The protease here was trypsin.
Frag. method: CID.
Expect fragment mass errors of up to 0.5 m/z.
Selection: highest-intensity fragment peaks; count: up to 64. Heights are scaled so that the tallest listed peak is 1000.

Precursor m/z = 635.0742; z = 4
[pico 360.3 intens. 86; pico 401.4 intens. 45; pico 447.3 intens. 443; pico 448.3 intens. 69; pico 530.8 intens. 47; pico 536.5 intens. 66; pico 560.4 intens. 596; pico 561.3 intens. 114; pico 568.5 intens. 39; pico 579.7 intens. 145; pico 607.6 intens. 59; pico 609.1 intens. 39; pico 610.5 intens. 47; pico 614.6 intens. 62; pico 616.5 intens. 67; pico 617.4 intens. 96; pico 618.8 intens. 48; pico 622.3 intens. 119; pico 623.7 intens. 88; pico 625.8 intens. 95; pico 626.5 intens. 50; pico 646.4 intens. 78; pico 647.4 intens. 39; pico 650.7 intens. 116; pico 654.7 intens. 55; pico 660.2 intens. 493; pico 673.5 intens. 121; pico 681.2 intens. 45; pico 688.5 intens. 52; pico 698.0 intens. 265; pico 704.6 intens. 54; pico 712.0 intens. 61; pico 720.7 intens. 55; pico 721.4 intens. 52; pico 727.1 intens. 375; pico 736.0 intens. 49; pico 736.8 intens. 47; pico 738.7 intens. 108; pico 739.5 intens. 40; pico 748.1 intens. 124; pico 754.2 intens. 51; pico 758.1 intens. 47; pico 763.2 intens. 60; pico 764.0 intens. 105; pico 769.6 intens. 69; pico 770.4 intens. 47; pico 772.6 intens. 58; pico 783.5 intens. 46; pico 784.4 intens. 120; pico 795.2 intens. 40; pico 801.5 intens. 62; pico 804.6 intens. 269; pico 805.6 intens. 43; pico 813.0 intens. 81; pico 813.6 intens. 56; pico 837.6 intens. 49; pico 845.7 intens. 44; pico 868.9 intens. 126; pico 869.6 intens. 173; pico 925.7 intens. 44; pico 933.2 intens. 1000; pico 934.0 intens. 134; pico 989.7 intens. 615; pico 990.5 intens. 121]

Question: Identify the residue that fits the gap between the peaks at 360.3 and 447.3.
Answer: The gap equals 87.0 and corresponds to serine (S), which has a residue mass of 87.0.

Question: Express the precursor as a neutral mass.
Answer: From (m/z − 1.00728) × 4 we get 2536.268 Da.

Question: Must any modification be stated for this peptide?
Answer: Nope.

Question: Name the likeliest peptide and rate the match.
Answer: KSVEDEIDKTFDSLEQIISQGR
Estimated confidence: 99%
Lower-ranked matches: none

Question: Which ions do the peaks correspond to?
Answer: b16++ = 933.2, b17++ = 989.7, y5 = 560.4, b17+++ = 660.2, y4 = 447.3, b19+++ = 727.1, b14++ = 804.6, b18+++ = 698.0, y15+++ or b15+++ = 579.7, y15++ or b15++ = 868.9, y17++ = 990.5, y6 = 673.5, y5 isotope = 561.3, y11++ = 623.7, y3 = 360.3, y4 isotope = 448.3, b12++ = 704.6, b6 = 688.5, y16++ = 925.7

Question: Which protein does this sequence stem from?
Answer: Tripartite motif-containing protein 45 (A0A8W8MCK9), residues 255 to 276; the same sequence is also encoded elsewhere (other genes: 3).

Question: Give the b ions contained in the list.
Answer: b6, b12, b14, b16, b17, b18 and b19.